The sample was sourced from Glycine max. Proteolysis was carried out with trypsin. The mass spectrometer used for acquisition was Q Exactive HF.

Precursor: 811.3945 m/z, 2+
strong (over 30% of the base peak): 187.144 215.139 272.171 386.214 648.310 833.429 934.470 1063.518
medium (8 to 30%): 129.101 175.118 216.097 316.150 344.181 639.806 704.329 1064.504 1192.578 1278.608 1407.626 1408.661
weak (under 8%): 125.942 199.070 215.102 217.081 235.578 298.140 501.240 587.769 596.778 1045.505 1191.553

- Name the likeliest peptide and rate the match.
  1. TLESQETGKFDNPR	almost certain, 99%

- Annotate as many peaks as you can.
  y1 = 175.118, a2 = 187.144, internal ES-18 = 199.070, b2 = 215.139, internal SQ = 216.097, internal ES = 217.081, y2 = 272.171, b3 = 344.181, y3 = 386.214, y4 = 501.240, y10-17(2+) = 587.769, y11(2+) = 639.806, y5 = 648.310, y12(2+) = 704.329, y7 = 833.429, y8 = 934.470, y9-18 = 1045.505, y9 = 1063.518, y11 = 1278.608

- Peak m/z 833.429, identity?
  For m/z 833.429, the assignment is y7: the last 7 residues (GKFDNPR), charge 1+.